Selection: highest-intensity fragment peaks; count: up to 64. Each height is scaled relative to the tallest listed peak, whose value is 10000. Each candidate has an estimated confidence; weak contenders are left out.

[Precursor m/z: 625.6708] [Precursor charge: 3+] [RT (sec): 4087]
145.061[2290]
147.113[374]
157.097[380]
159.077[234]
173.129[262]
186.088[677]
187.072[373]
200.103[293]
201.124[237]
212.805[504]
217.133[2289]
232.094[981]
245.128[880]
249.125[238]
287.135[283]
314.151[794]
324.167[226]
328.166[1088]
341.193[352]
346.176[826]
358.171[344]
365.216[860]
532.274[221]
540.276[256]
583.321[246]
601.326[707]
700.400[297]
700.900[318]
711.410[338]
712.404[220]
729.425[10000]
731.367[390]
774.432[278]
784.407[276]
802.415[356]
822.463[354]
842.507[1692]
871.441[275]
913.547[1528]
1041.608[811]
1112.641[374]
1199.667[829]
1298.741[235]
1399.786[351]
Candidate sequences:
  SGSPFTVSAQALPSRIEK (high, 99%)
PTMs: none | Elemental formula: C82H135N23O27 | Calculated mass: 1873.9898 Da | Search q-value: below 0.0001 | Neutral mass: 1873.991 Da | Residues whose order the peaks leave open: S1-G2, P4-F5, P13-E17
Labelled peaks: b2 145.06 | y1 147.11 | int SA 159.08 | int TV-CO 173.13 | int AQ 200.10 | int TV 201.12 | int PF-CO 217.13 | b3 232.09 | int PF 245.13 | int FT 249.13 | int SAQ 287.14 | int PFT-H2O 328.17 | int PSR 341.19 | int PFT 346.18 | int SAQA 358.17 | y6^2+ 365.22 | int PFTVS 532.27 | int PSRIE 583.32 | y13^2+ 700.40 | y13^2+ M+1 700.90 | y6-H2O 711.41 | y6-NH3 712.40 | y6 729.43 | y15^2+ 822.46 | y7 842.51 | y8 913.55 | y9 1041.61 | y10 1112.64 | y11 1199.67 | y12 1298.74 | y13 1399.79

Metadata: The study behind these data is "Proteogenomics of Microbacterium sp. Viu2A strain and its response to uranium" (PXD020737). Species sampled: Microbacterium sp. Proteins separated briefly by SDS-PAGE, excised as polyacrylamide bands, trypsin-digested; peptides analysed by nanoLC-MS/MS on a Q Exactive HF with a 180-min gradient. Sample conditions: strain: Viu2A. The enzyme used for digestion was trypsin. The instrument was Q Exactive HF.